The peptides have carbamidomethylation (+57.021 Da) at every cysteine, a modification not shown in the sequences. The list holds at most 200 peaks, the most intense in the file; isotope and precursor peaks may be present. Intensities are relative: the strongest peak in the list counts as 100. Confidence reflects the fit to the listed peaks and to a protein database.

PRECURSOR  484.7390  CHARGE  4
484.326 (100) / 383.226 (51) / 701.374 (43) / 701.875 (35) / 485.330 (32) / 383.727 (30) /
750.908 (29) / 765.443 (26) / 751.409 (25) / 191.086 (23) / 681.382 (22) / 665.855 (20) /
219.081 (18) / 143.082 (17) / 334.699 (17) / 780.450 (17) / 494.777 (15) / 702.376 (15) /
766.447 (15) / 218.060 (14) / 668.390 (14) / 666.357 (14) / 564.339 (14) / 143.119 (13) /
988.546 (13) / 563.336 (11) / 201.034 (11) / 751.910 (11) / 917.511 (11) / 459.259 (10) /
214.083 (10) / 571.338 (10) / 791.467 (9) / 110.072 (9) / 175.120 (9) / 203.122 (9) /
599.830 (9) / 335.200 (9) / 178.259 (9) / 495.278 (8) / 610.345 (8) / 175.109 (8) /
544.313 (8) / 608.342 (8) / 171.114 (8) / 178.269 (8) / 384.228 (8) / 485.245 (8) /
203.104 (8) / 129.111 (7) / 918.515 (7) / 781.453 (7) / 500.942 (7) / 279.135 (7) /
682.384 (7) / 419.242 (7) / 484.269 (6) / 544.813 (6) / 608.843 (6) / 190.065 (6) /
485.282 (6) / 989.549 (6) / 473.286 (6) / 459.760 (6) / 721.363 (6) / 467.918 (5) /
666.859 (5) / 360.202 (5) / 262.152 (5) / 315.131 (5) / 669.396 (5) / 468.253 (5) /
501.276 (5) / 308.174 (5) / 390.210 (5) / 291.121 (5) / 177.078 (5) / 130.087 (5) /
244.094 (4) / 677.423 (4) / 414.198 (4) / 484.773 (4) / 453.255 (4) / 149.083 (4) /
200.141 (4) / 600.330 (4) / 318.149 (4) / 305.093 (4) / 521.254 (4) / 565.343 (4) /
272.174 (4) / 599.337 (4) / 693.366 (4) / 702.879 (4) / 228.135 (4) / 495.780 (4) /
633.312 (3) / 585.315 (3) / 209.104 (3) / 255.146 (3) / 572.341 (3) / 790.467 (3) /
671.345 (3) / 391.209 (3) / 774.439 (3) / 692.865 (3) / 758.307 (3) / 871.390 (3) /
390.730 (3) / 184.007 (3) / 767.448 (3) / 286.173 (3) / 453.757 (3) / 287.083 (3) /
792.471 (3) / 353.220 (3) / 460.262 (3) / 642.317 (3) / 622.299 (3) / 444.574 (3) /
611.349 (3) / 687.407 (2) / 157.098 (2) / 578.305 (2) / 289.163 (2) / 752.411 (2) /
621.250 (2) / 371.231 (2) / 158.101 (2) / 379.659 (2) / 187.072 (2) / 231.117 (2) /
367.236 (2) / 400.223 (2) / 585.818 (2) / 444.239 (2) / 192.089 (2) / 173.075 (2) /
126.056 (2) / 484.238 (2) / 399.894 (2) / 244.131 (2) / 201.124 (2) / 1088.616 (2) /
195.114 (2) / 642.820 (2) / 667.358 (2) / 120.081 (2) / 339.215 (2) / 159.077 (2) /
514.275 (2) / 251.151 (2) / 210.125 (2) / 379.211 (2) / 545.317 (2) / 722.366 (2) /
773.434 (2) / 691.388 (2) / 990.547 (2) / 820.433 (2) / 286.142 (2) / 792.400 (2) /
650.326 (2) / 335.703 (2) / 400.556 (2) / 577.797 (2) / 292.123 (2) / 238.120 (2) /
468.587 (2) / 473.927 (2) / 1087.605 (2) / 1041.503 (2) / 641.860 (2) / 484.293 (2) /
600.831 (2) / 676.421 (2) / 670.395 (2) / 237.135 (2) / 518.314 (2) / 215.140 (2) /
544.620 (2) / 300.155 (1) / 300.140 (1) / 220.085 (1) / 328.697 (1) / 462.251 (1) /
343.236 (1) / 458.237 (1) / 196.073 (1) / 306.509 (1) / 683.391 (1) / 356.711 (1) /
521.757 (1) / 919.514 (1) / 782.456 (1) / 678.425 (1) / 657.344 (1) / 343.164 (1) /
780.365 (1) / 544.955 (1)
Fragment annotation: y13 2+ (701.374); y13 2+ isotope (701.875); y14 2+ (750.908); y14 2+ isotope (751.409); y6 (681.382); y12 2+ (665.855); y7 (780.450); y9 2+ (494.777); y13 2+ 2nd isotope (702.376); b2 (218.060); y12 2+ isotope (666.357); y9 (988.546); y14 2+ 2nd isotope (751.910); y8 (917.511); y8 2+ (459.259); immonium H (110.072); y1 (175.120); y11-NH3 2+ (599.830); y9 2+ isotope (495.278); y5 (610.345); y10 2+ (544.313); y11 2+ (608.342); y8 isotope (918.515); y7 isotope (781.453); y14 3+ (500.942); y6 isotope (682.384); y10 2+ isotope (544.813); y11 2+ isotope (608.843); a2 (190.065); y9 isotope (989.549); y4 (473.286); y8 2+ isotope (459.760); y13 3+ (467.918); y12 2+ 2nd isotope (666.859); y3 (360.202); int(ADQ) (315.131); y13 3+ isotope (468.253); y14 3+ isotope (501.276); int(VAH) (308.174); int(VADQ) (414.198); y11-NH3 2+ isotope (600.330); int(SMV) (318.149); b3 (305.093); y13-NH3 2+ isotope (693.366); y13 2+ 3rd isotope (702.879); y9 2+ 2nd isotope (495.780); y13-NH3 2+ (692.865); y7 2+ (390.730); b3-H2O (287.083); y8 2+ 2nd isotope (460.262); y12 3+ isotope (444.574); y5 isotope (611.349); y14 2+ 3rd isotope (752.411); y12 3+ (444.239); y12 2+ 3rd isotope (667.358); int(AHVA) (379.211); y10 2+ 2nd isotope (545.317); y9 2nd isotope (990.547); int(VAD) (286.142); y13 3+ 2nd isotope (468.587); y11-NH3 2+ 2nd isotope (600.831); y15 3+ (544.620); int(SMV-H2O) (300.140); y8 3+ (306.509); y6 2nd isotope (683.391); y8 2nd isotope (919.514); y7 2nd isotope (782.456); y12-NH3 2+ (657.344); int(DQV) (343.164); b15-NH3 2+ (780.365); y15 3+ isotope (544.955)
Candidate peptides:
- GCSMVADQVAHVAHLNAR | confident
Chemical formula: C79H130N28O25S2
Theoretical neutral mass: 1934.9203 Da
Cleavages seen: 15 of 17
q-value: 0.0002
Source protein: Hypothetical conserved protein (RHE_CH02559, Q2K753)
Location: 104-121
Measured neutral mass: 1934.927 Da

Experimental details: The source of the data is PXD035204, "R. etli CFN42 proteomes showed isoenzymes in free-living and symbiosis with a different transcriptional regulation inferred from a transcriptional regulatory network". The sample derives from Rhizobium etli CFN 42. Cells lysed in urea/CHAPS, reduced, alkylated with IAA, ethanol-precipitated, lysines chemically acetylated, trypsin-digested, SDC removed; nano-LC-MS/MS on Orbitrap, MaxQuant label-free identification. Recorded for this sample: strain: CFN42; material: bacteroids from root nodules; setting: symbiosis with Phaseolus vulgaris; time: 18 days post-inoculation. Proteolysis: trypsin. Fragmentation was carried out by HCD, with LTQ as the instrument.